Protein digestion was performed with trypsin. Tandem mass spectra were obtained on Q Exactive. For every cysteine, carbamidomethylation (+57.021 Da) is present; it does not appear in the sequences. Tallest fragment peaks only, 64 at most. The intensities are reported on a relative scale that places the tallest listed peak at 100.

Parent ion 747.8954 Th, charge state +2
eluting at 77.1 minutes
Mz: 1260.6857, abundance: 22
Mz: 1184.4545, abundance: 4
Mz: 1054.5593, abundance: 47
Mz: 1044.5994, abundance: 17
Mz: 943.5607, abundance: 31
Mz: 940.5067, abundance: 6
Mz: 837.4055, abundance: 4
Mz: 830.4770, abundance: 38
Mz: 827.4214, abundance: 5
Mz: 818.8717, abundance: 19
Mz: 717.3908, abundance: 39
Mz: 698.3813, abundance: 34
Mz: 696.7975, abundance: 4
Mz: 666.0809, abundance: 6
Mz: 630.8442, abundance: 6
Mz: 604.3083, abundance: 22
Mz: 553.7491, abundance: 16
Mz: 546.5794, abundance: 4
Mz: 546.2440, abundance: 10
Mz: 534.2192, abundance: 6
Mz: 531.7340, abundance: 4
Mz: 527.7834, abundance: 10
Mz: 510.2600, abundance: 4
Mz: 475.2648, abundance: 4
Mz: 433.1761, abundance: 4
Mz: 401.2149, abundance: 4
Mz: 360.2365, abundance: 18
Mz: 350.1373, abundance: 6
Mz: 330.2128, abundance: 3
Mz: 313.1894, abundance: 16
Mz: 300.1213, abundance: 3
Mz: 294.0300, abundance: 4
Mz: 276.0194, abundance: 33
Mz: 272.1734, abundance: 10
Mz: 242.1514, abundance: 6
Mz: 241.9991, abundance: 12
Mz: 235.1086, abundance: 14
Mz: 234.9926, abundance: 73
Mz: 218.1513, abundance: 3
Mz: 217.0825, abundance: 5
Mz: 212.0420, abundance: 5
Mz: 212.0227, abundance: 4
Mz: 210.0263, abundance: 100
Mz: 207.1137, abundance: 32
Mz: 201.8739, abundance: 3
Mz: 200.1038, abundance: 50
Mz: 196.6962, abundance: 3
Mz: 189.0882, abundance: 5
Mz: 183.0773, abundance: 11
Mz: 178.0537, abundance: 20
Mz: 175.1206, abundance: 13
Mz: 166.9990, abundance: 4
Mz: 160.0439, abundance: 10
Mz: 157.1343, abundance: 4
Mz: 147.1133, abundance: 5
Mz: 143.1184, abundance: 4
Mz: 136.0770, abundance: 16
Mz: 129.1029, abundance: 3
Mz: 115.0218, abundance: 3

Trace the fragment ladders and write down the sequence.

Converting the precursor at m/z 747.8954 (2+) to neutral mass gives 1493.776 Da.

y ladder, read from the C-terminal end, beginning with water plus a proton (19.018):
y1 175.1206: +156.1028 = R
y3 360.2365: +185.1159 = tentatively G + K, order unknown
y4 475.2648: +115.0283 = D
y5 604.3083: +129.0435 = E
y6 717.3908: +113.0825 = L/I
y7 830.4770: +113.0862 = L/I
y8 943.5607: +113.0837 = L/I
y ion 1260.6857: +317.1250 = tentatively M + W, order unknown
Gap from the last y ion to MH+: 234.10 = tentatively A + Y, or F + S, or H + P, order unknown

b ions read from the N-terminal end; the starting point is a proton (1.007):
b2 235.1086: +234.1013 = tentatively A + Y, or F + S, or H + P, order unknown
b3 350.1373: +115.0287 = D

Joining the ladders at b 350.1373 and y 943.5607: 202.09 = tentatively A + M, or T + T, order unknown

Partial sequence: [234.1013]D[202.09]LLLED[185.1159]R. Each L may be isoleucine.

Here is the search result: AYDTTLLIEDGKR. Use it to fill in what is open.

Gap 234.1013 -> AY (234.100)
Gap 202.09 -> TT (202.095)
Gap 185.1159 -> GK (185.116)
Calculated mass 1493.773 Da; observed 1493.776 Da.

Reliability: almost certain
Labelled peaks: 175.1206 is y1, 360.2365 is y3, 475.2648 is y4, 604.3083 is y5, 717.3908 is y6, 830.4770 is y7, 943.5607 is y8, 1260.6857 is y11, 630.8442 is y11^2, 235.1086 is b2, 350.1373 is b3, 433.1761 is b4-18, 534.2192 is b5-18, 207.1137 is a2, 136.0770 is Imm-Y